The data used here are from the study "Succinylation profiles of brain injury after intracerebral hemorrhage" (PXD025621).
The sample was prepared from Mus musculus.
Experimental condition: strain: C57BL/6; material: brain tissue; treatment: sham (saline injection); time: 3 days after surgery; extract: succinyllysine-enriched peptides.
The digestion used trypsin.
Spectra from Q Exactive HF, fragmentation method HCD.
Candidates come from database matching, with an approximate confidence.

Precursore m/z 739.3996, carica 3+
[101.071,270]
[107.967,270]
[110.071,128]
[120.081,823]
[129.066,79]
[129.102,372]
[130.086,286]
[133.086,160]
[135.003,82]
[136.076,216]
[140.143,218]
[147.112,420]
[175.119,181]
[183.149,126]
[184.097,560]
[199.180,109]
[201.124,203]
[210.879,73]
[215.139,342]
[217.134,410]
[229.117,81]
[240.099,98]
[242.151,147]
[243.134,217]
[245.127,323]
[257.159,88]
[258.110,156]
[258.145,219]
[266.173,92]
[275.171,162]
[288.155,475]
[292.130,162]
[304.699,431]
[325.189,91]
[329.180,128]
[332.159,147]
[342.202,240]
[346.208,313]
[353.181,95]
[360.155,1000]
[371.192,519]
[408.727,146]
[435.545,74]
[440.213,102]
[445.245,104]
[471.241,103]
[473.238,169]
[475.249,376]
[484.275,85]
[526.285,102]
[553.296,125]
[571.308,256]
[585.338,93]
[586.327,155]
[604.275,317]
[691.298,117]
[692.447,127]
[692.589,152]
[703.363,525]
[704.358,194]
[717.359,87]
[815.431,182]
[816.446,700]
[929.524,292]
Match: IEQLSPFPFDLLLK[+100.0160]EAQK
Confidence in the match: confident
Close rivals: nothing close
Modified residues: succinylation on K14
Molecular formula: C104H162N22O31
Monoisotopic mass: 2215.1776 Da
Error: -0.3 ppm
Share of listed intensity explained: 71%
Cleavages seen: 12 of 17
Observed mass: 2215.177 Da
Order not fixed by the main ion series: I1-E2, P6-F7, P8-L11
Assignments: 101.071 is imm(Q) | 120.081 is imm(F) | 129.102 is y1-H2O+ | 130.086 is y1-NH3+ | 147.112 is y1+ | 201.124 is internal LS | 215.139 is a2+ | 217.134 is internal PF-CO | 229.117 is internal DL | 240.099 is internal EQ-H2O | 242.151 is internal QL | 243.134 is b2+ | 245.127 is internal PF | 257.159 is y2-H2O+ | 258.110 is internal EQ | 258.145 is y2-NH3+ | 275.171 is y2+ | 329.180 is y3-NH3+ | 332.159 is internal SPF | 342.202 is internal LK[+100.0160] | 346.208 is y3+ | 353.181 is b3-H2O+ | 360.155 is internal PFD | 371.192 is b3+ | 408.727 is y6++ | 445.245 is internal LSPF | 471.241 is internal LK[+100.0160]E | 473.238 is internal PFDL | 475.249 is y4+ | 484.275 is b4+ | 553.296 is b5-H2O+ | 571.308 is b5+ | 586.327 is internal PFDLL | 604.275 is internal PFPFD | 703.363 is y5+ | 717.359 is internal PFPFDL | 815.431 is b7+ | 816.446 is y6+ | 929.524 is y7+